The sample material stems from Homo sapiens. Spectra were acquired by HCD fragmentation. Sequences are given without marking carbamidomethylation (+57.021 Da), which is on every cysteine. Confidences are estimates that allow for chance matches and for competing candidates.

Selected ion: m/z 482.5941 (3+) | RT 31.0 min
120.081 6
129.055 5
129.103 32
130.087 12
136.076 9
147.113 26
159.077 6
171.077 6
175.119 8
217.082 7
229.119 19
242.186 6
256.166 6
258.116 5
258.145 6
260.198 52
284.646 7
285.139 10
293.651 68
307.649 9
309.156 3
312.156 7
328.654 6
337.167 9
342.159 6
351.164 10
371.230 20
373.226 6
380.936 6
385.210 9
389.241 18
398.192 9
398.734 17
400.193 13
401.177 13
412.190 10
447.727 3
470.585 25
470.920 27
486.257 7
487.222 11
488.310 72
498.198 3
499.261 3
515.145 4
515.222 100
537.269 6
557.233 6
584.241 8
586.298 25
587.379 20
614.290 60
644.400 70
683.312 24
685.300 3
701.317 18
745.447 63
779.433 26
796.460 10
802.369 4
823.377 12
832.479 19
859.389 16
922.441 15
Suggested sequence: DERNVSTGVVELK (very high)
Mods: none
Precursor mass error: +5.7 ppm
Bond coverage: 10 of 12
Taxon: Homo sapiens
Annotation: y1 147.113; y2 260.198; y3 389.241; y4 488.310; y5 587.379; y6 644.400; y7 745.447; y7^2 373.226; y8 832.479; b3 401.177; b4 515.222; b4^2 258.116; b5 614.290; b5^2 307.649; b6 701.317; b6^2 351.164; b7 802.369; b8 859.389; y1-H2O 129.103; y1-NH3 130.087; y2-H2O 242.186; y3-H2O 371.230; b4-NH3 498.198; b6-H2O 683.312; b6-H2O^2 342.159; a2 217.082; a5 586.298; internal-TG 159.077; internal-VE 229.119; internal-GVV 256.166; internal-TGV 258.145; internal-GVVE 385.210; internal-ERN 400.193; internal-ERNV 499.261